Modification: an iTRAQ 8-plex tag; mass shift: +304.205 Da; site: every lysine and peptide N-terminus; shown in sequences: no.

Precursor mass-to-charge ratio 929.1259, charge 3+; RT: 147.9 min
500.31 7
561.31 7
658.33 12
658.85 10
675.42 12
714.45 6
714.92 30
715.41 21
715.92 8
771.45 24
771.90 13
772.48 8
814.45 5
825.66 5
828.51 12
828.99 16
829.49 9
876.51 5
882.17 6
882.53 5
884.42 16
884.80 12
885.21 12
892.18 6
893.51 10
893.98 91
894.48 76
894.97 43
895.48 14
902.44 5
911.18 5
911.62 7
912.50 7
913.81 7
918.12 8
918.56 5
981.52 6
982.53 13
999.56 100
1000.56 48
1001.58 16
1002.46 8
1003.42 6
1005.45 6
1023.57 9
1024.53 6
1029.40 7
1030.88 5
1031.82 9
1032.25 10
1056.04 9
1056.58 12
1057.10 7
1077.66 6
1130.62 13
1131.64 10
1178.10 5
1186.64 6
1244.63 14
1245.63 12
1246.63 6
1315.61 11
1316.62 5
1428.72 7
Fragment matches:
* 561.31 = y4
* 675.42 = y5 +N
* 902.44 = y7 +NL
* 999.56 = y8 +P
* 500.31 = y8²⁺
* 1130.62 = y9 +M
* 1244.63 = y10 +N
* 882.17 = y14²⁺
* 876.51 = b5
* 1023.57 = b6 +F
* 1186.64 = b7 +Y
* 1315.61 = b8 +E
* 1428.72 = b9 +I
* 714.92 = b9²⁺
* 828.51 = b11²⁺ +LN
* 893.98 = b12²⁺ +M
* 1056.04 = b15²⁺ +PNL
* 884.42 = y7-H2O
* 981.52 = y8-H2O
* 658.33 = y5-NH3 or b8²⁺
* 771.45 = b10²⁺ or y6-NH3
* 1000.56 = y8 isotope
* 1024.53 = b6 isotope
* 1131.64 = y9 isotope
* 1245.63 = y10 isotope
* 1316.62 = b8 isotope
Likeliest peptide: EQQN(+0.98)AFYEILNMPNLNEEQR
Estimated probability: 0.45
Not ruled out: EQ(+0.98)QNAFYEILNMPNLNEEQR, probability 0.25; EQQ(+0.98)NAFYEILNMPNLNEEQR, probability 0.25
Too few site-determining ions to place the modification firmly.
Source protein: Immunoglobulin G-binding protein A (spa, P38507)
Position in protein: 161-180
Species: Staphylococcus aureus
Neutral mass: 2784.356 Da

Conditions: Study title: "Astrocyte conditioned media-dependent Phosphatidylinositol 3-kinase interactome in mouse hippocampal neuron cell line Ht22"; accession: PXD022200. The material is from Mus musculus. Conditions of this sample: strain: Ht22; material: cells; extract: PI3K p85 immunoprecipitate; mixed channels: astrocyte conditioned media x3, cell-free media x3, blocking-peptide negative control. The proteins underwent trypsin digestion. Instrument and fragmentation method: Orbitrap Fusion, CID. The fragment scans are low resolution (about ±0.5 m/z).